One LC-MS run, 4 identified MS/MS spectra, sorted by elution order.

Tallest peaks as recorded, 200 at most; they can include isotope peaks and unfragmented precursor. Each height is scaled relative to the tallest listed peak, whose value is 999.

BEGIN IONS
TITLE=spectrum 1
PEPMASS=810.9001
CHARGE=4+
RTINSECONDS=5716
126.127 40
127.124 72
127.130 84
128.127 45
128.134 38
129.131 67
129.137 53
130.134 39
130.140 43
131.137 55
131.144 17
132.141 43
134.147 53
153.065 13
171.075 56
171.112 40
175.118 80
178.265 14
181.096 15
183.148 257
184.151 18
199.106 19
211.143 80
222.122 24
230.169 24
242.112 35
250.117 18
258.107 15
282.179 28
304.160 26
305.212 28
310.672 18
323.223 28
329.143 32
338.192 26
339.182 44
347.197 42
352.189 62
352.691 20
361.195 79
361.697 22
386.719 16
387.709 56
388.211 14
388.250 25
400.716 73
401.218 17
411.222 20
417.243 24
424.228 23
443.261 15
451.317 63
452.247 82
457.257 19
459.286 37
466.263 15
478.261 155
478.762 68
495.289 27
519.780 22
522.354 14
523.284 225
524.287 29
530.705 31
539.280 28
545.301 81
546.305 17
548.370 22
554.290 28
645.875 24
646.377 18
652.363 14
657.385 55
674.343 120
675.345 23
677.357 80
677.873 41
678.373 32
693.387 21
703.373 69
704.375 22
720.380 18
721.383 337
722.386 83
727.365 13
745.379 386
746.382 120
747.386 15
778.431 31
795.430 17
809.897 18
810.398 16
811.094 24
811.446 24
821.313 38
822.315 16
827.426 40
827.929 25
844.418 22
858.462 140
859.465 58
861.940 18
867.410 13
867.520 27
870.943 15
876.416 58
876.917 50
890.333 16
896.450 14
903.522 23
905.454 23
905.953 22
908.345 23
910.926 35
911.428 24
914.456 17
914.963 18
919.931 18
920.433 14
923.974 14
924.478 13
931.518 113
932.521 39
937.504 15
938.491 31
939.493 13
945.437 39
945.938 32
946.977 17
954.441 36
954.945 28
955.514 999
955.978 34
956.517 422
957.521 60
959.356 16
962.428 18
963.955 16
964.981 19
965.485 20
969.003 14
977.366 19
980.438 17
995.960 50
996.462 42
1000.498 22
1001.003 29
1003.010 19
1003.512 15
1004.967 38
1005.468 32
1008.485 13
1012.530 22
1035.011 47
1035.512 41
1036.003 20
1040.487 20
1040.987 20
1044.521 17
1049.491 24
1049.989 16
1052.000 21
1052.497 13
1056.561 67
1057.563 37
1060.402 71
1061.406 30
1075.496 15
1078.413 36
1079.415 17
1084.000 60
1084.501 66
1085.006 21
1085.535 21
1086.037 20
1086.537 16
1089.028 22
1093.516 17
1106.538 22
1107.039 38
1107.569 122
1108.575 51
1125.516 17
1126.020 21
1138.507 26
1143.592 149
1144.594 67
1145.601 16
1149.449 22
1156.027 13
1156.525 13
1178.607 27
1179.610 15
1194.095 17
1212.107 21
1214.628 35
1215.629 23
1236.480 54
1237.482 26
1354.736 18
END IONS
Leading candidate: (tmtpro)-M(ox)APTPIPTRS(ph)PSDSSTASTPIAEQIER (confidence 85%); else (tmtpro)-M(ox)APTPIPT(ph)RSPSDSSTASTPIAEQIER (confidence 15%)
The site of the modification is ambiguous.
Fragment ions (first sequence): reporter at 126.127, reporter at 127.124, reporter at 127.130, reporter at 128.127, reporter at 128.134, reporter at 129.131, reporter at 129.137, reporter at 130.134, reporter at 130.140, reporter at 131.137, reporter at 131.144, reporter at 132.141, reporter at 134.147, PT-CO internal at 171.112, y_1 at 175.118, PT-H2O internal at 181.096, PI-CO internal at 183.148, PI-CO internal isotope at 184.151, PT internal at 199.106, PI internal at 211.143, EQ internal at 258.107, PIA internal at 282.179, y_2 at 304.160, whole tag at 305.212, AEQ internal at 329.143, PIAE internal at 411.222, y_3 at 417.243, b_1 at 452.247, b_2-CH4SO at 459.286, y_8++ at 478.261, y_8++ isotope at 478.762, a_2 at 495.289, y_9-H2O++ at 519.780, b_2 at 523.284, b_2 isotope at 524.287, PIAEQ internal at 539.280, y_4 at 545.301, y_4 isotope at 546.305, PIAEQI internal at 652.363, b_4-CH4SO at 657.385, y_5 at 674.343, y_5 isotope at 675.345, b_10-H3PO4++ at 677.873, b_10-H3PO4++ isotope at 678.373, a_4 at 693.387, b_4-H2O at 703.373, b_4-H2O isotope at 704.375, b_4 at 721.383, b_4 isotope at 722.386, y_6-H2O at 727.365, y_6 at 745.379, y_6 isotope at 746.382, y_6 2nd isotope at 747.386, b_13-H3PO4++ at 827.426, b_13-H3PO4++ isotope at 827.929, y_7 at 858.462, y_7 isotope at 859.465, b_13-H2O++ at 867.410, b_6-CH4SO at 867.520, b_14-H3PO4++ at 870.943, b_13++ at 876.416, b_13++ isotope at 876.917, a_6 at 903.522, b_14-H2O++ at 910.926, b_14-H2O++ isotope at 911.428, b_15-H3PO4++ at 914.456, b_15-H3PO4++ isotope at 914.963, b_14++ at 919.931, b_14++ isotope at 920.433, b_6 at 931.518, b_6 isotope at 932.521, y_8-H2O at 937.504, y_8-NH3 at 938.491, y_8-NH3 isotope at 939.493, b_15-H2O++ at 954.441, b_15-H2O++ isotope at 954.945, y_8 at 955.514, y_8 isotope at 956.517, y_8 2nd isotope at 957.521, b_16-H3PO4++ at 964.981, b_16-H3PO4++ isotope at 965.485, b_17-H3PO4++ at 1000.498, b_17-H3PO4++ isotope at 1001.003, b_16-H2O++ at 1004.967, b_16-H2O++ isotope at 1005.468, b_17-H2O++ at 1040.487, b_17-H2O++ isotope at 1040.987, b_17++ at 1049.491, b_17++ isotope at 1049.989, y_9 at 1056.561, y_9 isotope at 1057.563, b_18-H2O++ at 1084.000, b_18-H2O++ isotope at 1084.501, b_18-H2O++ 2nd isotope at 1085.006, y_21-H3PO4++ at 1106.538, y_21-H3PO4++ isotope at 1107.039, y_10 at 1143.592, y_10 isotope at 1144.594, y_10 2nd isotope at 1145.601, y_11 at 1214.628, y_11 isotope at 1215.629, b_10-H3PO4 at 1354.736

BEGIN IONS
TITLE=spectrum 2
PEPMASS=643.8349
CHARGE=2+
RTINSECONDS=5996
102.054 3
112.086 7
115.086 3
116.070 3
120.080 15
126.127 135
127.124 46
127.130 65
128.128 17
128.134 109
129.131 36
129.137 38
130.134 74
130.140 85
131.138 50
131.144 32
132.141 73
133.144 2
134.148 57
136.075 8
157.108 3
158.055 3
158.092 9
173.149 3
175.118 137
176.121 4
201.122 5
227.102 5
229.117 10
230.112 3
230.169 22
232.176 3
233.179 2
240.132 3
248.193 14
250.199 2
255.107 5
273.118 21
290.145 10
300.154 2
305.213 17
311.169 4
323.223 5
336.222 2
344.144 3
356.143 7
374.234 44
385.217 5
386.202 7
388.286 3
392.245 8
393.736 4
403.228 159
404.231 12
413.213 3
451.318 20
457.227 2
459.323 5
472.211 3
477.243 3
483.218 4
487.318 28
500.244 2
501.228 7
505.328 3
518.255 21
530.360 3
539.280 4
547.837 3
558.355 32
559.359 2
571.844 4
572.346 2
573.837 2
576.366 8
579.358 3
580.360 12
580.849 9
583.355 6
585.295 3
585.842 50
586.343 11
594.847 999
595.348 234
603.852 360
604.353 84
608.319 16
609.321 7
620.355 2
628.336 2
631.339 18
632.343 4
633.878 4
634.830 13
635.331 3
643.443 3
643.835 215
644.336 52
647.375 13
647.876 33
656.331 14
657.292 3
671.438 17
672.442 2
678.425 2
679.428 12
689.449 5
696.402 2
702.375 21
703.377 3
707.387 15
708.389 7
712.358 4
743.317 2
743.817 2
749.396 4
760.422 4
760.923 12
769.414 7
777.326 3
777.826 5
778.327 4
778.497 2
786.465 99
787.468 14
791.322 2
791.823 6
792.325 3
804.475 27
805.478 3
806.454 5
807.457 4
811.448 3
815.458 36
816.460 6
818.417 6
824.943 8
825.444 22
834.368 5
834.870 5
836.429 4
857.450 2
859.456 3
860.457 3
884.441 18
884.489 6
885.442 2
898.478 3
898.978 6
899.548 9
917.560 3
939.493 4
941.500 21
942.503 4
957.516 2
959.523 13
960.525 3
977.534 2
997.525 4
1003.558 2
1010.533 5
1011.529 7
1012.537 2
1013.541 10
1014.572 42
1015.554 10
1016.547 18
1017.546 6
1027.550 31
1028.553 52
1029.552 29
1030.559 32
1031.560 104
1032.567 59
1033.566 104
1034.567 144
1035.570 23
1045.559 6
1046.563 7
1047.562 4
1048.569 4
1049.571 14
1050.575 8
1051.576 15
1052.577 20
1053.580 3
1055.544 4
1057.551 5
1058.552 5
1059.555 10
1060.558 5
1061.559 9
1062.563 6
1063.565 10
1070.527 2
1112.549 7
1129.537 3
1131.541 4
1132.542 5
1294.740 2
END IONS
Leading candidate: (tmtpro)-S(ph)LALDIDR (confidence 99%)
Fragment ions: immonium R-NH3 at 112.086, reporter at 126.127, reporter at 127.124, reporter at 127.130, reporter at 128.128, reporter at 128.134, reporter at 129.131, reporter at 129.137, reporter at 130.134, reporter at 130.140, reporter at 131.138, reporter at 131.144, reporter at 132.141, reporter at 133.144, reporter at 134.148, y_1-H2O at 157.108, y_1-NH3 at 158.092, y_1 at 175.118, y_1 isotope at 176.121, LD-CO internal at 201.122, LD internal at 229.117, y_2-NH3 at 273.118, y_2 at 290.145, ALD internal at 300.154, whole tag at 305.213, DID internal at 344.144, y_3-H2O at 385.217, y_3-NH3 at 386.202, y_3 at 403.228, y_3 isotope at 404.231, LDID internal at 457.227, b_1 at 472.211, b_2-H3PO4 at 487.318, y_4-H2O at 500.244, y_4-NH3 at 501.228, y_4 at 518.255, b_3-H3PO4 at 558.355, b_3-H3PO4 isotope at 559.359, b_2 at 585.295, parent-H3PO4++ at 594.847, parent-H3PO4++ isotope at 595.348, a_3 at 628.336, y_5 at 631.339, y_5 isotope at 632.343, parent-H2O++ at 634.830, parent-H2O++ isotope at 635.331, parent++ at 643.835, parent++ isotope at 644.336, b_3 at 656.331, b_4-H3PO4 at 671.438, b_4-H3PO4 isotope at 672.442, y_6 at 702.375, y_6 isotope at 703.377, b_4 at 769.414, b_5-H3PO4 at 786.465, b_5-H3PO4 isotope at 787.468, y_7 at 815.458, y_7 isotope at 816.460, b_5 at 884.441, b_5 isotope at 885.442, b_6-H3PO4 at 899.548, b_6 at 997.525, b_7-H3PO4 at 1014.572, b_7 at 1112.549

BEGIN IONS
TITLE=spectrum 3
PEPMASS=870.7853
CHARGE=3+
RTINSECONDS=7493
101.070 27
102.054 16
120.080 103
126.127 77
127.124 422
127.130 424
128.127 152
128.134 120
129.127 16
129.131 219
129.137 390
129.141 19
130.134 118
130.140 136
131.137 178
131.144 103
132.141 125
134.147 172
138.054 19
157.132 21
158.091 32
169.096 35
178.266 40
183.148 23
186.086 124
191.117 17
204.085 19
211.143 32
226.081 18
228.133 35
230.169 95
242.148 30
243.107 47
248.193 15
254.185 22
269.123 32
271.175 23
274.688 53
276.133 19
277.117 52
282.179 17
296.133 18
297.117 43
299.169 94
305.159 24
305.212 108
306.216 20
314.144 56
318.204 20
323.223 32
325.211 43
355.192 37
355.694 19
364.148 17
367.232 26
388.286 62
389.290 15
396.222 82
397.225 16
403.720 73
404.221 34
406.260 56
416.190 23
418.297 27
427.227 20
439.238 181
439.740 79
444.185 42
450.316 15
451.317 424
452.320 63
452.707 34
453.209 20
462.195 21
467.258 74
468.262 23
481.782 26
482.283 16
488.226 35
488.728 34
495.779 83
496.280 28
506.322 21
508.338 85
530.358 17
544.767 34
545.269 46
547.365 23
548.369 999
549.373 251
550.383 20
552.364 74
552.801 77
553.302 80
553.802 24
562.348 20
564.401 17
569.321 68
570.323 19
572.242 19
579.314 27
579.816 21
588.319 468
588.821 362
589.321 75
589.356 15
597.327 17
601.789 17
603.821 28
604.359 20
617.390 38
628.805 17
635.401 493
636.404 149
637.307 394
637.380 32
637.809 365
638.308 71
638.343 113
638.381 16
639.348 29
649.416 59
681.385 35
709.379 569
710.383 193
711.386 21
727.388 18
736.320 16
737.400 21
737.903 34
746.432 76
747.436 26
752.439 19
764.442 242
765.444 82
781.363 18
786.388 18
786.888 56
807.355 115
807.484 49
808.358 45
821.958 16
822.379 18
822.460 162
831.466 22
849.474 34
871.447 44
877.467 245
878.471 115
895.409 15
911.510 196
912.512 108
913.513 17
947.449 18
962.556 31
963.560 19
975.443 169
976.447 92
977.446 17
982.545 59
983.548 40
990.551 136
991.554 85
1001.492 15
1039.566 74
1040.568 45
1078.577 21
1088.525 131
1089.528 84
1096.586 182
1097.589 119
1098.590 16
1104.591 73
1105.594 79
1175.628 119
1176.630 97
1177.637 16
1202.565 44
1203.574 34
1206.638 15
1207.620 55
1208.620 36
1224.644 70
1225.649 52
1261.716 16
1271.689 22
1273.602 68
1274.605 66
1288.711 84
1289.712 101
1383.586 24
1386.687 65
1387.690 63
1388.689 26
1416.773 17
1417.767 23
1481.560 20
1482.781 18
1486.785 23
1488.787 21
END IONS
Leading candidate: (tmtpro)-TYS(ph)APAINAIQGGAFESPK(tmtpro) (confidence 99%)
Fragment ions: immonium Q at 101.070, immonium E at 102.054, immonium F at 120.080, reporter at 126.127, reporter at 127.124, reporter at 127.130, reporter at 128.127, reporter at 128.134, reporter at 129.127, reporter at 129.131, reporter at 129.137, reporter at 129.141, reporter at 130.134, reporter at 130.140, reporter at 131.137, reporter at 131.144, reporter at 132.141, reporter at 134.147, NA-CO internal at 158.091, AP internal at 169.096, NA internal at 186.086, IN internal at 228.133, IQ internal at 242.148, QGG internal at 243.107, y_2++ at 274.688, GAF internal at 276.133, FE internal at 277.117, PAI internal at 282.179, AIN internal at 299.169, whole tag at 305.212, whole tag isotope at 306.216, QGGA internal at 314.144, y_3++ at 318.204, FES internal at 364.148, PAIN internal at 396.222, PAIN internal isotope at 397.225, b_1 at 406.260, NAIQ internal at 427.227, y_1 at 451.317, y_1 isotope at 452.320, PAINA internal at 467.258, PAINA internal isotope at 468.262, y_2-H2O at 530.358, y_2 at 548.369, y_2 isotope at 549.373, b_2 at 569.321, b_2 isotope at 570.323, y_9-H2O++ at 603.821, y_3-H2O at 617.390, y_3 at 635.401, y_3 isotope at 636.404, b_3-H3PO4 at 638.343, b_3-H3PO4 isotope at 639.348, b_4-H3PO4 at 709.379, b_4-H3PO4 isotope at 710.383, b_4-H3PO4 2nd isotope at 711.386, b_3 at 736.320, y_4-H2O at 746.432, y_4-H2O isotope at 747.436, y_4 at 764.442, y_4 isotope at 765.444, b_4 at 807.355, b_4 isotope at 808.358, b_6-H3PO4 at 877.467, b_6-H3PO4 isotope at 878.471, y_5 at 911.510, y_5 isotope at 912.512, y_5 2nd isotope at 913.513, a_6 at 947.449, b_6 at 975.443, b_6 isotope at 976.447, b_6 2nd isotope at 977.446, y_6 at 982.545, y_6 isotope at 983.548, b_7-H3PO4 at 990.551, b_7-H3PO4 isotope at 991.554, y_7 at 1039.566, y_7 isotope at 1040.568, y_8-H2O at 1078.577, b_7 at 1088.525, b_7 isotope at 1089.528, y_8 at 1096.586, y_8 isotope at 1097.589, y_8 2nd isotope at 1098.590, b_8-H3PO4 at 1104.591, b_8-H3PO4 isotope at 1105.594, b_9-H3PO4 at 1175.628, b_9-H3PO4 isotope at 1176.630, b_9-H3PO4 2nd isotope at 1177.637, b_8 at 1202.565, b_8 isotope at 1203.574, y_9-H2O at 1206.638, y_9-NH3 at 1207.620, y_9-NH3 isotope at 1208.620, y_9 at 1224.644, y_9 isotope at 1225.649, b_9 at 1273.602, b_9 isotope at 1274.605, b_10-H3PO4 at 1288.711, b_10-H3PO4 isotope at 1289.712, b_10 at 1386.687, b_10 isotope at 1387.690, b_10 2nd isotope at 1388.689, b_11-H3PO4 at 1416.773, b_11-H3PO4 isotope at 1417.767

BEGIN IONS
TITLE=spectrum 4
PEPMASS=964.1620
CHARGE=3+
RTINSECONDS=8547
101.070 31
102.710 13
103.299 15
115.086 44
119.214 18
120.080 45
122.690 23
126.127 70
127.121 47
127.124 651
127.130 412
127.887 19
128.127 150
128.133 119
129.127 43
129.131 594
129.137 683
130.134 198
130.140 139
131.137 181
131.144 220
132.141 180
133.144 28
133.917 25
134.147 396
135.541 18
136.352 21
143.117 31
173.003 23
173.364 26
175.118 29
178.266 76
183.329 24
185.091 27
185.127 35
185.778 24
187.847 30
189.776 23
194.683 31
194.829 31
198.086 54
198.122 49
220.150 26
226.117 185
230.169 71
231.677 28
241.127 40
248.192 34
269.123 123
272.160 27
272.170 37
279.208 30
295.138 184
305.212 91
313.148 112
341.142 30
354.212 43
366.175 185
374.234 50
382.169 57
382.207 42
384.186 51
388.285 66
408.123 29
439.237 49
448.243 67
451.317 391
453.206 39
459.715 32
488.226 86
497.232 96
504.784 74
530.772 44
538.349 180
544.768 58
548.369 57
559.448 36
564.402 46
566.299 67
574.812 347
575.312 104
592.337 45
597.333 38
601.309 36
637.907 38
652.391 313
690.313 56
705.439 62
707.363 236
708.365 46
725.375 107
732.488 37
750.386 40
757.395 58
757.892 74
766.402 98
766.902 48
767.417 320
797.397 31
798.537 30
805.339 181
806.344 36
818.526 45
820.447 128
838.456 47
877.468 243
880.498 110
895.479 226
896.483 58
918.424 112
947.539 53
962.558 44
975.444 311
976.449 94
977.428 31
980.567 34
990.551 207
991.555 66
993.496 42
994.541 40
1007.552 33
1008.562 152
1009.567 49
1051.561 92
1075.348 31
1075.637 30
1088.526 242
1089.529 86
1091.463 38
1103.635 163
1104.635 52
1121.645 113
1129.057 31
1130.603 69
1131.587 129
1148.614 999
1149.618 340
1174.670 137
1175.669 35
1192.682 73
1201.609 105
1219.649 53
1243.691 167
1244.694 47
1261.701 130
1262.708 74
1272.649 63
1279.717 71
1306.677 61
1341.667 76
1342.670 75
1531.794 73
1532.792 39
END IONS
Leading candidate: (tmtpro)-S(ph)FADIGILASPQSAPGNLDNSK(tmtpro) (confidence 98%)
Fragment ions: immonium Q at 101.070, immonium F at 120.080, reporter at 126.127, reporter at 127.121, reporter at 127.124, reporter at 127.130, reporter at 128.127, reporter at 128.133, reporter at 129.127, reporter at 129.131, reporter at 129.137, reporter at 130.134, reporter at 130.140, reporter at 131.137, reporter at 131.144, reporter at 132.141, reporter at 133.144, reporter at 134.147, SP internal at 185.091, LA internal at 185.127, PQ-CO internal at 198.122, PQ internal at 226.117, PGN internal at 269.123, LAS internal at 272.160, SPQ-H2O internal at 295.138, whole tag at 305.212, SPQ internal at 313.148, PGNL internal at 382.207, ASPQ internal at 384.186, y_1 at 451.317, PGNLD internal at 497.232, y_2 at 538.349, y_8-NH3++ at 566.299, y_8++ at 574.812, y_8++ isotope at 575.312, b_3-H3PO4 at 592.337, y_3 at 652.391, b_3 at 690.313, b_4-H3PO4 at 707.363, b_4-H3PO4 isotope at 708.365, y_4-NH3 at 750.386, y_12-H2O++ at 757.395, y_12-NH3++ at 757.892, y_12++ at 766.402, y_12++ isotope at 766.902, y_4 at 767.417, b_4 at 805.339, b_4 isotope at 806.344, b_5-H3PO4 at 820.447, b_6-H3PO4 at 877.468, y_5 at 880.498, b_5 at 918.424, b_6 at 975.444, b_6 isotope at 976.449, b_7-H3PO4 at 990.551, b_7-H3PO4 isotope at 991.555, y_6 at 994.541, y_7 at 1051.561, b_7 at 1088.526, b_7 isotope at 1089.529, b_8-H3PO4 at 1103.635, b_8-H3PO4 isotope at 1104.635, y_8-H2O at 1130.603, y_8-NH3 at 1131.587, y_8 at 1148.614, y_8 isotope at 1149.618, b_9-H3PO4 at 1174.670, b_9-H3PO4 isotope at 1175.669, b_8 at 1201.609, y_9 at 1219.649, b_10-H3PO4 at 1261.701, b_10-H3PO4 isotope at 1262.708, b_9 at 1272.649, y_10 at 1306.677, b_10-H2O at 1341.667, b_10-H2O isotope at 1342.670, y_12 at 1531.794, y_12 isotope at 1532.792

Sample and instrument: Phosphoproteomics runs (pSer/pThr/pTyr) of TMT-labelled multiplexed samples, acquired in several TMT batches, each fractionated before LC-MS. Experimental condition: fraction: 5. Proteins were subjected to digestion with trypsin. Method used for fragmentation: HCD.